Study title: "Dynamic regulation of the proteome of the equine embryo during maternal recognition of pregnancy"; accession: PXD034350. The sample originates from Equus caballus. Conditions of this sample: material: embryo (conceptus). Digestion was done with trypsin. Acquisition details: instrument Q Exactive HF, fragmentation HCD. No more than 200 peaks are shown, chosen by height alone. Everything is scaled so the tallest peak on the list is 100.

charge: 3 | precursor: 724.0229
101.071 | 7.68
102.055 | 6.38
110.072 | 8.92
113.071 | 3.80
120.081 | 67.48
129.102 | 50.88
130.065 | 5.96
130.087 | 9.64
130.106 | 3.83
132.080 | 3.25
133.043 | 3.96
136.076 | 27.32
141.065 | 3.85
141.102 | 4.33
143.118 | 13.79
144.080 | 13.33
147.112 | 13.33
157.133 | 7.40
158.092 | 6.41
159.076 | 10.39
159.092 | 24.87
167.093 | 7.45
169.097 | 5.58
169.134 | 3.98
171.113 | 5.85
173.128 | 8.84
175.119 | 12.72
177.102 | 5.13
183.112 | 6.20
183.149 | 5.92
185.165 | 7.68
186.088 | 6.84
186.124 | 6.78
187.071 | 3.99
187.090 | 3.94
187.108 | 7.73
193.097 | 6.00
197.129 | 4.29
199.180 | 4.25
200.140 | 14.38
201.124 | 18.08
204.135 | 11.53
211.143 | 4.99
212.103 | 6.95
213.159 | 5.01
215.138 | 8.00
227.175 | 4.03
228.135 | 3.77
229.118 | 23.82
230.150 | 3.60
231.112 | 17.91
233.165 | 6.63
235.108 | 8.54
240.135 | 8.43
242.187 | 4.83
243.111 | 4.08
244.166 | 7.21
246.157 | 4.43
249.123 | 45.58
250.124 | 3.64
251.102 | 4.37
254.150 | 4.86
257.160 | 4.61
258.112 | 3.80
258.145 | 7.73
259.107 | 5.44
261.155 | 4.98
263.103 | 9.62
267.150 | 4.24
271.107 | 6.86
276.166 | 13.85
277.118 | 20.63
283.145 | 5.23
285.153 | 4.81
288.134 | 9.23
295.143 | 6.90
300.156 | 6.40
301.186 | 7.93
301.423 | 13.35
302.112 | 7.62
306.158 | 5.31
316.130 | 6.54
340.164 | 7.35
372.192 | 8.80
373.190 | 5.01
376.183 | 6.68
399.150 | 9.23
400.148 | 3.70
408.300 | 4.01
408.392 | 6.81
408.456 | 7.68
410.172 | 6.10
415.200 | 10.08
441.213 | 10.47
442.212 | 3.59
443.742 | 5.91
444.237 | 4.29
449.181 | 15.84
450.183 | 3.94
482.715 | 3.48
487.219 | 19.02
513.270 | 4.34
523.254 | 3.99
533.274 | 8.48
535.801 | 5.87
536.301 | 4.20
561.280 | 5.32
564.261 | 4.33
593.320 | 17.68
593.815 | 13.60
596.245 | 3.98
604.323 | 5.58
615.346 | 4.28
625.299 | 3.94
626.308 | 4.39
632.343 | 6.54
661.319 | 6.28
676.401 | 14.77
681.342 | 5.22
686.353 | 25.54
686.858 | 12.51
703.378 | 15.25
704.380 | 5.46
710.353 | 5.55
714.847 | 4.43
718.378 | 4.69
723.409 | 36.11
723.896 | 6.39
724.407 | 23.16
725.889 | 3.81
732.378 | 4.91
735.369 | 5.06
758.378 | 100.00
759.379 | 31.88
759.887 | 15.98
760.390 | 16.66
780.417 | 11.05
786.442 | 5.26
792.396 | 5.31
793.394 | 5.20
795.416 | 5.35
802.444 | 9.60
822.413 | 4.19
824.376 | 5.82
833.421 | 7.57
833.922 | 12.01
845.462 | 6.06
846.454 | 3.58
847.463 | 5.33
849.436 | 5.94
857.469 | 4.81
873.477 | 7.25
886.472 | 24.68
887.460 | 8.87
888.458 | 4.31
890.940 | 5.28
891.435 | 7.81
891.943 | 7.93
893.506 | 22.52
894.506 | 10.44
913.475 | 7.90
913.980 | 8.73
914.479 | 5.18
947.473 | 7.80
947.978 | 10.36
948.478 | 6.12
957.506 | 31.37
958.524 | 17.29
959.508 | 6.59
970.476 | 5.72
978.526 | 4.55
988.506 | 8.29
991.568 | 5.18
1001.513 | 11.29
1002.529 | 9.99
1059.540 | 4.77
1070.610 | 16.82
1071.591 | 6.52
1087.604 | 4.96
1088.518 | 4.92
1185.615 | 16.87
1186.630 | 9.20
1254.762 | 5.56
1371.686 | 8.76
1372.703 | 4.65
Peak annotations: 175.119 y1 | 276.166 y2 | 533.274 y4 | 661.319 y5 | 758.378 y6 | 886.472 y7 | 443.742 y7^2 | 957.506 y8 | 1070.610 y9 | 535.801 y9^2 | 1185.615 y10 | 593.320 y10^2 | 1371.686 y11 | 686.353 y11^2 | 833.421 y13^2 | 890.940 y14^2 | 947.473 y15^2 | 277.118 b2 | 158.092 y1-17 | 259.107 b2-18 | 372.192 b3-18 | 487.219 b4-18 | 102.055 a1 | 249.123 a2 | 300.156 internal DIA | 376.183 internal FLD | 410.172 internal DFF | 415.200 internal WDI | 449.181 internal FWD | 523.254 internal FLDF | 596.245 internal DFFW | 101.071 immonium Q | 120.081 immonium F | 159.092 immonium W | 250.124 a2 iso1 | 450.183 internal FWD iso1 | 536.301 y9^2 iso1 | 686.858 y11^2 iso1 | 759.379 y6 iso1 | 833.922 y13^2 iso1 | 891.435 y14^2 iso1 | 891.943 y14^2 iso2 | 947.978 y15^2 iso1 | 948.478 y15^2 iso2
ID: EFLDFFWDIAKPQQETR - confident, 99%
PTMs: none | Calculated mass: 2169.0531 Da | Intensity explained: 38% | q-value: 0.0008 | Protein's organism: Equus caballus | Neutral mass: 2169.047 Da | Residues whose order the peaks leave open: E1-F2, Q14-E15